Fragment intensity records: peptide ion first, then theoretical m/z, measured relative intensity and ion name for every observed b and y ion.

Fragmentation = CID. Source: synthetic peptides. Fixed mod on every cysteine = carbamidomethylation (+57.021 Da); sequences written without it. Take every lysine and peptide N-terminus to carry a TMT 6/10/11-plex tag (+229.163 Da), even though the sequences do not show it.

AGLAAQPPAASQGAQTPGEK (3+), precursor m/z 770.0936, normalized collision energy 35
301.207 Th, 3 b1
330.200 Th, 4 y4++
358.229 Th, 2 b2
376.276 Th, 17 y1
380.724 Th, 5 y5++
444.753 Th, 3 y6++
471.313 Th, 5 b3
480.272 Th, 1 y7++
505.318 Th, 4 y2
508.782 Th, 20 y8++
542.350 Th, 4 b4
562.340 Th, 12 y3
572.812 Th, 6 y9++
613.387 Th, 13 b5
616.328 Th, 8 y10++
651.846 Th, 4 y11++
659.393 Th, 100 y4
687.365 Th, 3 y12++
735.891 Th, 5 y13++
741.446 Th, 90 b6
760.440 Th, 34 y5
784.418 Th, 33 y14++
838.498 Th, 3 b7
848.447 Th, 3 y15++
883.965 Th, 2 y16++
888.499 Th, 10 y6
935.551 Th, 4 b8
959.536 Th, 4 y7
976.026 Th, 2 y18++
1004.537 Th, 3 y19++
1006.588 Th, 4 b9
1016.557 Th, 9 y8
1077.625 Th, 16 b10
1144.616 Th, 1 y9
1164.657 Th, 5 b11
1231.648 Th, 1 y10
1292.716 Th, 6 b12
1349.737 Th, 2 b13
1420.775 Th, 6 b14
1548.833 Th, 3 b15

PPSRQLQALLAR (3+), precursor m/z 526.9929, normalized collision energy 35
175.119 Th, 15 y1
246.156 Th, 4 y2
327.223 Th, 4 b1
334.208 Th, 27 b4++
336.214 Th, 2 y6++
359.240 Th, 8 y3
398.237 Th, 7 b5++
424.276 Th, 4 b2
454.779 Th, 2 b6++
456.785 Th, 5 y8++
472.324 Th, 18 y4
511.308 Th, 28 b3
518.809 Th, 15 b7++
534.835 Th, 2 y9++
543.361 Th, 29 y5
554.327 Th, 36 b8++
578.352 Th, 3 y10++
610.869 Th, 83 b9++
626.878 Th, 19 y11++
667.409 Th, 100 b4
671.420 Th, 25 y6
702.930 Th, 65 b11++
784.504 Th, 15 y7
912.562 Th, 11 y8
1107.647 Th, 2 b8
1220.731 Th, 1 b9

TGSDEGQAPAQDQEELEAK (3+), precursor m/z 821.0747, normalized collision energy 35
331.218 Th, 8 b1
345.223 Th, 12 y4++
376.276 Th, 80 y1
388.239 Th, 4 b2
447.313 Th, 56 y2
474.266 Th, 6 y6++
475.271 Th, 10 b3
538.295 Th, 4 y7++
576.355 Th, 42 y3
590.298 Th, 4 b4
595.809 Th, 4 y8++
659.838 Th, 20 y9++
689.440 Th, 28 y4
695.357 Th, 10 y10++
719.341 Th, 22 b5
743.883 Th, 88 y11++
776.362 Th, 40 b6
779.402 Th, 34 y12++
843.431 Th, 16 y13++
871.942 Th, 6 y14++
904.421 Th, 38 b7
936.463 Th, 4 y15++
947.525 Th, 14 y6
975.458 Th, 100 b8
993.976 Th, 16 y16++
1066.003 Th, 10 y18++
1072.511 Th, 4 b9
1075.583 Th, 6 y7
1143.548 Th, 34 b10
1190.610 Th, 10 y8
1271.607 Th, 6 b11
1386.633 Th, 8 b12
1486.759 Th, 22 y11
1514.692 Th, 4 b13

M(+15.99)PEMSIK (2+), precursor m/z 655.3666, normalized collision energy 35
376.276 Th, 29 y1
377.206 Th, 41 b1
467.267 Th, 4 y6++
474.258 Th, 1 b2
489.360 Th, 7 y2
576.392 Th, 13 y3
603.301 Th, 8 b3
707.432 Th, 19 y4
734.341 Th, 3 b4
821.373 Th, 4 b5
836.475 Th, 3 y5
933.528 Th, 100 y6
934.458 Th, 65 b6

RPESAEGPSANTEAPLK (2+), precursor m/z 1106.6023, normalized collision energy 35
376.276 Th, 26 y1
386.271 Th, 18 b1
483.324 Th, 6 b2
489.360 Th, 10 y2
536.814 Th, 2 y8++
570.796 Th, 2 b9++
586.413 Th, 91 y3
612.367 Th, 22 b3
628.856 Th, 16 y10++
657.450 Th, 100 y4
663.336 Th, 1 b11++
699.399 Th, 4 b4
713.860 Th, 23 b12++
721.888 Th, 4 y12++
770.436 Th, 13 b5
778.381 Th, 13 b13++
786.492 Th, 6 y5
800.923 Th, 5 y14++
862.426 Th, 9 b15++
865.444 Th, 2 y15++
887.540 Th, 11 y6
899.478 Th, 82 b6
913.970 Th, 5 y16++
918.968 Th, 7 b16++
956.500 Th, 15 b7
1001.583 Th, 15 y7
1053.553 Th, 7 b8
1072.620 Th, 11 y8
1140.585 Th, 1 b9
1159.652 Th, 4 y9
1211.622 Th, 7 b10
1256.705 Th, 13 y10
1313.726 Th, 57 y11
1325.665 Th, 9 b11
1442.769 Th, 1 y12
1513.806 Th, 6 y13
1555.755 Th, 73 b13
1600.838 Th, 26 y14
1626.792 Th, 56 b14
1826.933 Th, 16 y16
1836.929 Th, 11 b16

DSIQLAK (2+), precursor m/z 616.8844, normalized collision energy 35
344.731 Th, 5 y4++
345.197 Th, 74 b1
376.276 Th, 12 y1
432.229 Th, 5 b2
447.313 Th, 11 y2
545.313 Th, 4 b3
560.397 Th, 9 y3
673.372 Th, 8 b4
688.456 Th, 8 y4
786.456 Th, 7 b5
801.540 Th, 5 y5
857.493 Th, 8 b6
888.572 Th, 100 y6

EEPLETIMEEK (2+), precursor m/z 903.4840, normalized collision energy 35
359.213 Th, 23 b1
376.276 Th, 32 y1
488.255 Th, 58 b2
490.270 Th, 1 y6++
505.318 Th, 27 y2
554.792 Th, 1 y7++
585.308 Th, 5 b3
611.334 Th, 1 y8++
634.361 Th, 17 y3
659.860 Th, 2 y9++
698.392 Th, 15 b4
724.381 Th, 1 y10++
765.401 Th, 30 y4
827.435 Th, 32 b5
878.485 Th, 16 y5
928.482 Th, 11 b6
979.533 Th, 37 y6
1041.567 Th, 13 b7
1108.576 Th, 13 y7
1172.607 Th, 13 b8
1221.660 Th, 4 y8
1301.650 Th, 21 b9
1318.713 Th, 100 y9
1430.692 Th, 23 b10
1447.755 Th, 21 y10